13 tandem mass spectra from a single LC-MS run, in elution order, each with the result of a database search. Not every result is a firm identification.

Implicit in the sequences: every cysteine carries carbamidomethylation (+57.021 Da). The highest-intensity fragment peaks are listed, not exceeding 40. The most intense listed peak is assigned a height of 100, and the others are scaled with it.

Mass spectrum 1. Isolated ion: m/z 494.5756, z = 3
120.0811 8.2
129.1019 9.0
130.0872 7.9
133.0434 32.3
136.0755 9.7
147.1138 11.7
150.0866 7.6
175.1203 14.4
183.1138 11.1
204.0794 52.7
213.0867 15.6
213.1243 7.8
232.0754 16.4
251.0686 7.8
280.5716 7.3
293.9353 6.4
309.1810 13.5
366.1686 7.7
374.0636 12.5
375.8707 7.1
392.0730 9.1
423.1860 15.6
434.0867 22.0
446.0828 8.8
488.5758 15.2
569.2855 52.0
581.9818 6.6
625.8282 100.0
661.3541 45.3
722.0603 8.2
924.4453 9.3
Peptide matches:
#1 CALGRPWNSQHR: 90%
Elemental formula: C62H96N24O17S
Monoisotopic mass: 1480.7106 Da
Precursor neutral mass: 1480.705 Da
Assigned peaks:
120.0811 8.2 [?]
129.1019 9.0 [?]
130.0872 7.9 [?]
133.0434 32.3 [a1]
136.0755 9.7 [?]
147.1138 11.7 [?]
150.0866 7.6 [?]
175.1203 14.4 [y1]
183.1138 11.1 [?]
204.0794 52.7 [a2]
213.0867 15.6 [?]
213.1243 7.8 [?]
232.0754 16.4 [b2]
251.0686 7.8 [?]
280.5716 7.3 [?]
293.9353 6.4 [?]
309.1810 13.5 [?]
366.1686 7.7 [?]
374.0636 12.5 [?]
375.8707 7.1 [?]
392.0730 9.1 [?]
423.1860 15.6 [?]
434.0867 22.0 [?]
446.0828 8.8 [?]
488.5758 15.2 [p-H2O 3+]
569.2855 52.0 [y9 2+]
581.9818 6.6 [?]
625.8282 100.0 [y10 2+]
661.3541 45.3 [y11 2+]
722.0603 8.2 [?]
924.4453 9.3 [y7]

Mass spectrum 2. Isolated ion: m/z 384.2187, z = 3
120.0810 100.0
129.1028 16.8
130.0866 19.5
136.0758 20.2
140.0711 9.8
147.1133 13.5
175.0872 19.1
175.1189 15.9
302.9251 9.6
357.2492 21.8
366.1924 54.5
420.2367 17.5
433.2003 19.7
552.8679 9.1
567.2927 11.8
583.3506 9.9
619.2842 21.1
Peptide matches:
#1 KGPHFPEPLK as its M+1 isotope: 80%
Precursor neutral mass: 1149.634 Da (M+1 peak)
Assigned peaks:
120.0810 100.0 [imm. F]
129.1028 16.8 [y1-H2O]
130.0866 19.5 [y1-NH3]
136.0758 20.2 [?]
140.0711 9.8 [?]
147.1133 13.5 [y1]
175.0872 19.1 [?]
175.1189 15.9 [?]
302.9251 9.6 [?]
357.2492 21.8 [y3]
366.1924 54.5 [?]
420.2367 17.5 [b4]
433.2003 19.7 [?]
552.8679 9.1 [?]
567.2927 11.8 [b5]
583.3506 9.9 [y5]
619.2842 21.1 [?]

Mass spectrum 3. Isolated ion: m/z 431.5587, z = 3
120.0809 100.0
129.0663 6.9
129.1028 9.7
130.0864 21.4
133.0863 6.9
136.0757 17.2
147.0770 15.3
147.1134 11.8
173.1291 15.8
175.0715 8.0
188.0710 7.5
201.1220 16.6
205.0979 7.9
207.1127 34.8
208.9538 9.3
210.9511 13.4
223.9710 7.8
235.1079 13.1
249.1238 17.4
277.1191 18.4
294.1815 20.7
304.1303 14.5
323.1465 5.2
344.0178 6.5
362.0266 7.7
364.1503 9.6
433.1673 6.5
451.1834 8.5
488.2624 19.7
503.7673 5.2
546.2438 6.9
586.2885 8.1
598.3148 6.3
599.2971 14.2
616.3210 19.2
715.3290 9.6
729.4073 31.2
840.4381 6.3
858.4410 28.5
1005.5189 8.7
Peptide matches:
#1 ISSFEIQGHFK: 99%
Elemental formula: C60H89N15O17
Monoisotopic mass: 1291.6561 Da
Precursor neutral mass: 1291.654 Da
Assigned peaks:
120.0809 100.0 [imm. F]
129.0663 6.9 [?]
129.1028 9.7 [y1-H2O]
130.0864 21.4 [y1-NH3]
133.0863 6.9 [?]
136.0757 17.2 [?]
147.0770 15.3 [int SS-CO]
147.1134 11.8 [y1]
173.1291 15.8 [a2]
175.0715 8.0 [int SS]
188.0710 7.5 [?]
201.1220 16.6 [b2]
205.0979 7.9 [?]
207.1127 34.8 [int SF-CO]
208.9538 9.3 [?]
210.9511 13.4 [?]
223.9710 7.8 [?]
235.1079 13.1 [int SF]
249.1238 17.4 [int FE-CO]
277.1191 18.4 [int FE]
294.1815 20.7 [y2]
304.1303 14.5 [?]
323.1465 5.2 [int QGH]
344.0178 6.5 [?]
362.0266 7.7 [?]
364.1503 9.6 [int SFE]
433.1673 6.5 [?]
451.1834 8.5 [int SSFE]
488.2624 19.7 [y4]
503.7673 5.2 [?]
546.2438 6.9 [?]
586.2885 8.1 [?]
598.3148 6.3 [?]
599.2971 14.2 [y5-NH3]
616.3210 19.2 [y5]
715.3290 9.6 [?]
729.4073 31.2 [y6]
840.4381 6.3 [y7-H2O]
858.4410 28.5 [y7]
1005.5189 8.7 [y8]

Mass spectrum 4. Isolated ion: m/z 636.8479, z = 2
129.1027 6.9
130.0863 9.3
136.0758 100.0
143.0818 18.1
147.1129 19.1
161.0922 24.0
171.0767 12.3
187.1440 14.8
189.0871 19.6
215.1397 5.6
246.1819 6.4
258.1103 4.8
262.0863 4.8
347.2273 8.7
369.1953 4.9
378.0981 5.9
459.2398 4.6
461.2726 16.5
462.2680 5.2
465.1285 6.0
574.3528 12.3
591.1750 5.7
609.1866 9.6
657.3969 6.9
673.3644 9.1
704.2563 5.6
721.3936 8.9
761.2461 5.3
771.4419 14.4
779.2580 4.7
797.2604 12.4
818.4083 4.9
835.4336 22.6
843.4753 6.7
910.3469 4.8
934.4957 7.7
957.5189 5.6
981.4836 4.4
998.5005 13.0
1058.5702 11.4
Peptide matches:
#1 TLTNGLAEQLGR: 85%
Elemental formula: C53H93N17O19
Monoisotopic mass: 1271.6834 Da
Precursor neutral mass: 1271.681 Da
Assigned peaks:
129.1027 6.9 [?]
130.0863 9.3 [?]
136.0758 100.0 [?]
143.0818 18.1 [?]
147.1129 19.1 [?]
161.0922 24.0 [?]
171.0767 12.3 [?]
187.1440 14.8 [a2]
189.0871 19.6 [?]
215.1397 5.6 [b2]
246.1819 6.4 [?]
258.1103 4.8 [?]
262.0863 4.8 [?]
347.2273 8.7 [?]
369.1953 4.9 [?]
378.0981 5.9 [?]
459.2398 4.6 [?]
461.2726 16.5 [?]
462.2680 5.2 [?]
465.1285 6.0 [?]
574.3528 12.3 [?]
591.1750 5.7 [?]
609.1866 9.6 [?]
657.3969 6.9 [?]
673.3644 9.1 [y6]
704.2563 5.6 [?]
721.3936 8.9 [?]
761.2461 5.3 [?]
771.4419 14.4 [?]
779.2580 4.7 [?]
797.2604 12.4 [?]
818.4083 4.9 [?]
835.4336 22.6 [?]
843.4753 6.7 [y8]
910.3469 4.8 [?]
934.4957 7.7 [?]
957.5189 5.6 [y9]
981.4836 4.4 [?]
998.5005 13.0 [?]
1058.5702 11.4 [y10]

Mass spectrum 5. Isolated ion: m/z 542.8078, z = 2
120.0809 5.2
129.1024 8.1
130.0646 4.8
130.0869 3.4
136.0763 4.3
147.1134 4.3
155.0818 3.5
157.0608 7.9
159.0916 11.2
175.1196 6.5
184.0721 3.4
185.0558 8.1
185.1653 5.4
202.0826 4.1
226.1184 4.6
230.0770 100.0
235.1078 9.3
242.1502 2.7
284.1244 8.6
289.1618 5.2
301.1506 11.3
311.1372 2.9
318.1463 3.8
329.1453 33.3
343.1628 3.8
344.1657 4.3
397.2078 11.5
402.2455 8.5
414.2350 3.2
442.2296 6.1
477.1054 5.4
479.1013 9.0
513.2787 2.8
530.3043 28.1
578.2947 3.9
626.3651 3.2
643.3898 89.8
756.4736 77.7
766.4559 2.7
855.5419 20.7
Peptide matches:
#1 N[Deamidated]NVIIQLNR: 50%
#2 NN[Deamidated]VIIQLNR: 50%
Precursor neutral mass: 1083.601 Da
Assigned peaks, taking the likeliest candidate:
120.0809 5.2 [?]
129.1024 8.1 [?]
130.0646 4.8 [?]
130.0869 3.4 [?]
136.0763 4.3 [?]
147.1134 4.3 [?]
155.0818 3.5 [?]
157.0608 7.9 [?]
159.0916 11.2 [?]
175.1196 6.5 [y1]
184.0721 3.4 [?]
185.0558 8.1 [?]
185.1653 5.4 [?]
202.0826 4.1 [a2]
226.1184 4.6 [?]
230.0770 100.0 [b2]
235.1078 9.3 [?]
242.1502 2.7 [int IQ]
284.1244 8.6 [?]
289.1618 5.2 [y2]
301.1506 11.3 [a3]
311.1372 2.9 [b3-H2O]
318.1463 3.8 [?]
329.1453 33.3 [b3]
343.1628 3.8 [?]
344.1657 4.3 [?]
397.2078 11.5 [?]
402.2455 8.5 [y3]
414.2350 3.2 [a4]
442.2296 6.1 [b4]
477.1054 5.4 [?]
479.1013 9.0 [?]
513.2787 2.8 [y4-NH3]
530.3043 28.1 [y4]
578.2947 3.9 [?]
626.3651 3.2 [y5-NH3]
643.3898 89.8 [y5]
756.4736 77.7 [y6]
766.4559 2.7 [?]
855.5419 20.7 [y7]

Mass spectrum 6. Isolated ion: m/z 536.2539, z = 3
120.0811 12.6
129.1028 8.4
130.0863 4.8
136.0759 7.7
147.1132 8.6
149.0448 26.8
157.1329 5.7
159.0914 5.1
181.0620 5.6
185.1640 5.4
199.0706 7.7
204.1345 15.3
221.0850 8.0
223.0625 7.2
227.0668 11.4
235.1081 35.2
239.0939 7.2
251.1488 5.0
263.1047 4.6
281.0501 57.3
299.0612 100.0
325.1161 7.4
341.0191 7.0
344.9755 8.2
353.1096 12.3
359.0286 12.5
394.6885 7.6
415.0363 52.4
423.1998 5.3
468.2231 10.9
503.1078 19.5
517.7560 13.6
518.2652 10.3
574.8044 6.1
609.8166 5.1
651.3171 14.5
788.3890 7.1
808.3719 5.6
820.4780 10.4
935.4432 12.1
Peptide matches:
#1 EDGSAIVFHAFNN[Deamidated]GK: 95%
#2 EDGSAIVFHAFN[Deamidated]NGK: 5%
Elemental formula: C71H103N19O24
Monoisotopic mass: 1605.7423 Da
Precursor neutral mass: 1605.740 Da
Assigned peaks, taking the likeliest candidate:
120.0811 12.6 [imm. F]
129.1028 8.4 [y1-H2O]
130.0863 4.8 [y1-NH3]
136.0759 7.7 [?]
147.1132 8.6 [y1]
149.0448 26.8 [?]
157.1329 5.7 [?]
159.0914 5.1 [?]
181.0620 5.6 [?]
185.1640 5.4 [?]
199.0706 7.7 [?]
204.1345 15.3 [y2]
221.0850 8.0 [?]
223.0625 7.2 [?]
227.0668 11.4 [b2-H2O]
235.1081 35.2 [?]
239.0939 7.2 [?]
251.1488 5.0 [?]
263.1047 4.6 [?]
281.0501 57.3 [?]
299.0612 100.0 [?]
325.1161 7.4 [?]
341.0191 7.0 [?]
344.9755 8.2 [?]
353.1096 12.3 [?]
359.0286 12.5 [?]
394.6885 7.6 [y7 2+]
415.0363 52.4 [?]
423.1998 5.3 [?]
468.2231 10.9 [y8 2+]
503.1078 19.5 [?]
517.7560 13.6 [y9 2+]
518.2652 10.3 [?]
574.8044 6.1 [?]
609.8166 5.1 [y11 2+]
651.3171 14.5 [y6]
788.3890 7.1 [?]
808.3719 5.6 [?]
820.4780 10.4 [?]
935.4432 12.1 [y8]

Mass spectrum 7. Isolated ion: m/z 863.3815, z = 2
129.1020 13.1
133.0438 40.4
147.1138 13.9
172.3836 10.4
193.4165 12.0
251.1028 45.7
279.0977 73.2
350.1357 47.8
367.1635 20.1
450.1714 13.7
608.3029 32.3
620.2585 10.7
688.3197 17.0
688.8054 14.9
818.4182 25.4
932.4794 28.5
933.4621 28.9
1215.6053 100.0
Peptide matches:
#1 DYACPWNGGEEVSLK as its M+1 isotope: 90%
Elemental formula: C75H109N19O26S
Monoisotopic mass: 1723.7512 Da
Precursor neutral mass: 1724.748 Da (M+1 peak)
Assigned peaks:
129.1020 13.1 [y1-H2O]
133.0438 40.4 [imm. C(cam)]
147.1138 13.9 [y1]
172.3836 10.4 [?]
193.4165 12.0 [?]
251.1028 45.7 [a2]
279.0977 73.2 [b2]
350.1357 47.8 [b3]
367.1635 20.1 [?]
450.1714 13.7 [?]
608.3029 32.3 [y11 2+]
620.2585 10.7 [?]
688.3197 17.0 [y12 2+]
688.8054 14.9 [?]
818.4182 25.4 [y8]
932.4794 28.5 [y9]
933.4621 28.9 [?]
1215.6053 100.0 [y11]

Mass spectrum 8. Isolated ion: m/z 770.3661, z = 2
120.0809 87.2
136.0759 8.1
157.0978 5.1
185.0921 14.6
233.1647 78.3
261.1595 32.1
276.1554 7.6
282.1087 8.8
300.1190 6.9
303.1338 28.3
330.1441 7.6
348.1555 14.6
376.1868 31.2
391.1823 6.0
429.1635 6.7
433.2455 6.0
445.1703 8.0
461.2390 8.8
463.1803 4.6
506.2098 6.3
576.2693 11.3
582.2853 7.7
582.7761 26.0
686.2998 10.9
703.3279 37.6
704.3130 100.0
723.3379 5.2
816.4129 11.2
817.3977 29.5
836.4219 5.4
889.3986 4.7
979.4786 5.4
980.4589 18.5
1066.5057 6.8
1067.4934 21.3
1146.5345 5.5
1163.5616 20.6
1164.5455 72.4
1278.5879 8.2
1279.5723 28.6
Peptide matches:
#1 FLDPSYLPTN[Deamidated]DEK: 99%
Elemental formula: C70H102N14O25
Monoisotopic mass: 1538.7141 Da
Precursor neutral mass: 1538.718 Da
Assigned peaks:
120.0809 87.2 [imm. F]
136.0759 8.1 [imm. Y]
157.0978 5.1 [int PS-CO]
185.0921 14.6 [int PS]
233.1647 78.3 [a2]
261.1595 32.1 [b2]
276.1554 7.6 [y2]
282.1087 8.8 [int DPS-H2O]
300.1190 6.9 [int DPS]
303.1338 28.3 [?]
330.1441 7.6 [int PSY-H2O]
348.1555 14.6 [int PSY]
376.1868 31.2 [b3]
391.1823 6.0 [y3]
429.1635 6.7 [int PTN[Deamidated]D]
433.2455 6.0 [?]
445.1703 8.0 [?]
461.2390 8.8 [int PSYL]
463.1803 4.6 [int DPSY]
506.2098 6.3 [y4]
576.2693 11.3 [?]
582.2853 7.7 [?]
582.7761 26.0 [y10 2+]
686.2998 10.9 [y6-H2O]
703.3279 37.6 [?]
704.3130 100.0 [y6]
723.3379 5.2 [b6]
816.4129 11.2 [?]
817.3977 29.5 [y7]
836.4219 5.4 [b7]
889.3986 4.7 [?]
979.4786 5.4 [?]
980.4589 18.5 [y8]
1066.5057 6.8 [?]
1067.4934 21.3 [y9]
1146.5345 5.5 [y10-H2O]
1163.5616 20.6 [?]
1164.5455 72.4 [y10]
1278.5879 8.2 [?]
1279.5723 28.6 [y11]

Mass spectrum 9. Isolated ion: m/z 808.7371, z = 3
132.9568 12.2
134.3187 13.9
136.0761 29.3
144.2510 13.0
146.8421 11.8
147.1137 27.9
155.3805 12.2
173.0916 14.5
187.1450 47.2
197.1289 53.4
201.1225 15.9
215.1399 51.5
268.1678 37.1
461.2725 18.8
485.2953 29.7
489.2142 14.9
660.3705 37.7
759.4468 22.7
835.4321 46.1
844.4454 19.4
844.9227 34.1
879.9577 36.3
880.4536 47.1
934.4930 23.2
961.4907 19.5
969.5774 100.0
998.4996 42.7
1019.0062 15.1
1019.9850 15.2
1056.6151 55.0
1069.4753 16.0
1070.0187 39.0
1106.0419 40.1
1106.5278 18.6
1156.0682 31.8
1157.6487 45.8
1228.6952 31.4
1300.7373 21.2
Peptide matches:
#1 LTATDYADGSEAATSPLVEDLRK as its M+1 isotope: 99%
Elemental formula: C103H167N27O40
Monoisotopic mass: 2422.1864 Da
Precursor neutral mass: 2423.189 Da (M+1 peak)
Assigned peaks:
132.9568 12.2 [?]
134.3187 13.9 [?]
136.0761 29.3 [imm. Y]
144.2510 13.0 [?]
146.8421 11.8 [?]
147.1137 27.9 [y1]
155.3805 12.2 [?]
173.0916 14.5 [int TA]
187.1450 47.2 [a2]
197.1289 53.4 [b2-H2O]
201.1225 15.9 [?]
215.1399 51.5 [b2]
268.1678 37.1 [b3-H2O]
461.2725 18.8 [?]
485.2953 29.7 [y8 2+]
489.2142 14.9 [?]
660.3705 37.7 [y5]
759.4468 22.7 [y6]
835.4321 46.1 [y16-H2O 2+]
844.4454 19.4 [y16 2+]
844.9227 34.1 [?]
879.9577 36.3 [y17 2+]
880.4536 47.1 [y17 2+ isotope]
934.4930 23.2 [?]
961.4907 19.5 [y18 2+]
969.5774 100.0 [y8]
998.4996 42.7 [?]
1019.0062 15.1 [y19 2+]
1019.9850 15.2 [?]
1056.6151 55.0 [y9]
1069.4753 16.0 [?]
1070.0187 39.0 [?]
1106.0419 40.1 [?]
1106.5278 18.6 [?]
1156.0682 31.8 [?]
1157.6487 45.8 [y10]
1228.6952 31.4 [y11]
1300.7373 21.2 [?]

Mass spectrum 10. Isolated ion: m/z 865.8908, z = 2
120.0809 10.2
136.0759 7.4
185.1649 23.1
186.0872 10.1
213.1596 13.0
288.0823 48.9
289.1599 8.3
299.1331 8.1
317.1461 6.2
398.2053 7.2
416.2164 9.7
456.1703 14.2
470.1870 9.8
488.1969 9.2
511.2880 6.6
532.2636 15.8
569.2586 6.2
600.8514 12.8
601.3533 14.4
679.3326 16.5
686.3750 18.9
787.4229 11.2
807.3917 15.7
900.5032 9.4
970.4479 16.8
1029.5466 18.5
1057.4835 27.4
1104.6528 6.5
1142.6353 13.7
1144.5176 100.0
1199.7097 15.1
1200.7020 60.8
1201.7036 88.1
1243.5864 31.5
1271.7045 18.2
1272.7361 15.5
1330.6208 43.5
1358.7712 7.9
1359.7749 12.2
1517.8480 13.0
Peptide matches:
#1 N[Deamidated]GDLSVSSYQFGWNR: 98%
Elemental formula: C76H107N21O26
Monoisotopic mass: 1729.7696 Da
Precursor neutral mass: 1729.767 Da
Assigned peaks:
120.0809 10.2 [imm. F]
136.0759 7.4 [imm. Y]
185.1649 23.1 [?]
186.0872 10.1 [?]
213.1596 13.0 [?]
288.0823 48.9 [b3]
289.1599 8.3 [y2]
299.1331 8.1 [?]
317.1461 6.2 [?]
398.2053 7.2 [?]
416.2164 9.7 [?]
456.1703 14.2 [?]
470.1870 9.8 [b5-H2O]
488.1969 9.2 [b5]
511.2880 6.6 [?]
532.2636 15.8 [y4]
569.2586 6.2 [b6-H2O]
600.8514 12.8 [?]
601.3533 14.4 [?]
679.3326 16.5 [y5]
686.3750 18.9 [?]
787.4229 11.2 [?]
807.3917 15.7 [y6]
900.5032 9.4 [?]
970.4479 16.8 [y7]
1029.5466 18.5 [?]
1057.4835 27.4 [y8]
1104.6528 6.5 [?]
1142.6353 13.7 [?]
1144.5176 100.0 [y9]
1199.7097 15.1 [?]
1200.7020 60.8 [?]
1201.7036 88.1 [?]
1243.5864 31.5 [y10]
1271.7045 18.2 [?]
1272.7361 15.5 [?]
1330.6208 43.5 [y11]
1358.7712 7.9 [?]
1359.7749 12.2 [?]
1517.8480 13.0 [?]

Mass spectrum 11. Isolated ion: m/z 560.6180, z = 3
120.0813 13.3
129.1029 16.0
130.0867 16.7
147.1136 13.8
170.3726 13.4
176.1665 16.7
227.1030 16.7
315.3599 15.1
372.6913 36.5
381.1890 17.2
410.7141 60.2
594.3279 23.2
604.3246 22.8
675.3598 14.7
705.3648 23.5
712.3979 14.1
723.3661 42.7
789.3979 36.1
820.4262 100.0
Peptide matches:
#1 VPFIM[Oxidation]ANAPEGW[Trp->Kynurenin]SLK: 85%
Elemental formula: C77H118N18O22S
Monoisotopic mass: 1678.8389 Da
Precursor neutral mass: 1678.832 Da
Assigned peaks:
120.0813 13.3 [imm. F]
129.1029 16.0 [y1-H2O]
130.0867 16.7 [y1-NH3]
147.1136 13.8 [y1]
170.3726 13.4 [?]
176.1665 16.7 [?]
227.1030 16.7 [int PE]
315.3599 15.1 [?]
372.6913 36.5 [?]
381.1890 17.2 [?]
410.7141 60.2 [y7 2+]
594.3279 23.2 [y5]
604.3246 22.8 [b5]
675.3598 14.7 [b6]
705.3648 23.5 [y6-H2O]
712.3979 14.1 [?]
723.3661 42.7 [y6]
789.3979 36.1 [b7]
820.4262 100.0 [y7]

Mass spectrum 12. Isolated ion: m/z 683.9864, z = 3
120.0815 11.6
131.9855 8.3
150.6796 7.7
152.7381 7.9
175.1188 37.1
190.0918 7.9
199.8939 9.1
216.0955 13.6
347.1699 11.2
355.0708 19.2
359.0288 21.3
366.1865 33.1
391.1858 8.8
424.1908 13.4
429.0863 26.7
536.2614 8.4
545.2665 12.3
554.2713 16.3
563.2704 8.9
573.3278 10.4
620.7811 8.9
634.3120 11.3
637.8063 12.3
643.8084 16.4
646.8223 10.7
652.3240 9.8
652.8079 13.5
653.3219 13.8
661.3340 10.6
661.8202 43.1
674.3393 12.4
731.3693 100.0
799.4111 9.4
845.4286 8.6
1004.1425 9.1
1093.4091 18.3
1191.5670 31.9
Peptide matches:
#1 M[Oxidation]LYYEFDDLLPANSSQK: 90%
Elemental formula: C92H136N20O31S
Monoisotopic mass: 2048.9401 Da
Precursor neutral mass: 2048.937 Da
Assigned peaks:
120.0815 11.6 [imm. F]
131.9855 8.3 [?]
150.6796 7.7 [?]
152.7381 7.9 [?]
175.1188 37.1 [?]
190.0918 7.9 [?]
199.8939 9.1 [?]
216.0955 13.6 [?]
347.1699 11.2 [?]
355.0708 19.2 [?]
359.0288 21.3 [?]
366.1865 33.1 [y7 2+]
391.1858 8.8 [?]
424.1908 13.4 [b3]
429.0863 26.7 [?]
536.2614 8.4 [?]
545.2665 12.3 [y5-H2O]
554.2713 16.3 [?]
563.2704 8.9 [y5]
573.3278 10.4 [?]
620.7811 8.9 [?]
634.3120 11.3 [y6]
637.8063 12.3 [?]
643.8084 16.4 [?]
646.8223 10.7 [?]
652.3240 9.8 [?]
652.8079 13.5 [?]
653.3219 13.8 [?]
661.3340 10.6 [?]
661.8202 43.1 [?]
674.3393 12.4 [?]
731.3693 100.0 [y7]
799.4111 9.4 [?]
845.4286 8.6 [?]
1004.1425 9.1 [?]
1093.4091 18.3 [b8]
1191.5670 31.9 [?]

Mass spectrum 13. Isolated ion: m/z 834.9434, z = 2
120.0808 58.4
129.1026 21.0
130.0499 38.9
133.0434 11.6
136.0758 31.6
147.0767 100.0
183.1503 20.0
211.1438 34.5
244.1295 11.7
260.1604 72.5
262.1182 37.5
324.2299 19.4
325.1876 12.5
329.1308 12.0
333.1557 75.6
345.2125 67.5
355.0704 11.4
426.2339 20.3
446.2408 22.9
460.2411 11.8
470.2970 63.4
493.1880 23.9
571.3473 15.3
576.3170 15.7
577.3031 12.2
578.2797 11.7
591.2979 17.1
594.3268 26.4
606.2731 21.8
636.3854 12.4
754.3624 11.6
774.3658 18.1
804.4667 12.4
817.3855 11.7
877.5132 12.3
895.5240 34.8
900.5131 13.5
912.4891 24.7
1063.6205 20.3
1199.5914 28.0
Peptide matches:
#1 FNALCPAPLNTPLLQ: 99%
Elemental formula: C76H121N19O21S
Monoisotopic mass: 1667.8705 Da
Precursor neutral mass: 1667.872 Da
Assigned peaks:
120.0808 58.4 [imm. F]
129.1026 21.0 [?]
130.0499 38.9 [y1-NH3]
133.0434 11.6 [imm. C(cam)]
136.0758 31.6 [?]
147.0767 100.0 [y1]
183.1503 20.0 [int PL-CO]
211.1438 34.5 [int PL]
244.1295 11.7 [?]
260.1604 72.5 [y2]
262.1182 37.5 [b2]
324.2299 19.4 [int PLL]
325.1876 12.5 [int PLN]
329.1308 12.0 [int CPA]
333.1557 75.6 [b3]
345.2125 67.5 [?]
355.0704 11.4 [?]
426.2339 20.3 [int PLNT]
446.2408 22.9 [b4]
460.2411 11.8 [?]
470.2970 63.4 [y4]
493.1880 23.9 [?]
571.3473 15.3 [y5]
576.3170 15.7 [?]
577.3031 12.2 [?]
578.2797 11.7 [a5]
591.2979 17.1 [?]
594.3268 26.4 [int PAPLNT]
606.2731 21.8 [b5]
636.3854 12.4 [?]
754.3624 11.6 [?]
774.3658 18.1 [b7]
804.4667 12.4 [?]
817.3855 11.7 [?]
877.5132 12.3 [y8-H2O]
895.5240 34.8 [y8]
900.5131 13.5 [?]
912.4891 24.7 [?]
1063.6205 20.3 [y10]
1199.5914 28.0 [b11]

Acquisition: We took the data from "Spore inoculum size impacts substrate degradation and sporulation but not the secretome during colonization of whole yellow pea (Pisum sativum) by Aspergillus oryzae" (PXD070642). Species in the dataset: Lathyrus oleraceus and Aspergillus oryzae RIB40. Aqueous extracts of colonized peas; SDC lysis, TCEP/CAA reduction-alkylation, Lys-C/trypsin digestion, C18 cleanup; nanoLC C18 85 min gradient, Orbitrap Exploris 480 DDA HCD, technical triplicates. Conditions of this sample: material: aqueous extract of colonized pea; time: 7 days; medium: whole yellow pea (solid-state fermentation). Protein digestion was performed with trypsin. Acquisition instrument: Orbitrap Exploris 480.